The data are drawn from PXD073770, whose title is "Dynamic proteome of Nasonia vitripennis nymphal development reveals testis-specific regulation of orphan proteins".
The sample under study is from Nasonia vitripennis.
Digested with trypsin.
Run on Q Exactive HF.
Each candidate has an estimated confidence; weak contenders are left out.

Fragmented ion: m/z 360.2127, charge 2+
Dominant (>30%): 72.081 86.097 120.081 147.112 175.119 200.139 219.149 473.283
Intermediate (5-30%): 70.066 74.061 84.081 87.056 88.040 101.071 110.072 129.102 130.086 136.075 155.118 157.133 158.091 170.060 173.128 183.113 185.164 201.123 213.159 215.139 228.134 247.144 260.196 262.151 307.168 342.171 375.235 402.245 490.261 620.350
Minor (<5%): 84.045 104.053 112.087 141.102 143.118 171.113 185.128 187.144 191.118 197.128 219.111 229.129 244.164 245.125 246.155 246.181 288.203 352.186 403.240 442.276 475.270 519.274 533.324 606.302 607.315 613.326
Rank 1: VFAGVAR - 99%
Modifications: none; Mass error: -2.4 ppm; Share of listed intensity explained: 36%; Bonds covered: 5 of 6; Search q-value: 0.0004; Measured neutral mass: 718.411 Da; Order taken from the database: G4-V5
Interpreted peaks: {"y1": 175.119, "y2": 246.155, "y4": 402.245, "y5": 473.283, "y6": 620.350, "b2": 247.144, "y1-NH3": 158.091, "a2": 219.149, "internal AGV": 228.134, "imm V": 72.081, "imm R-NH3": 112.087, "imm F": 120.081}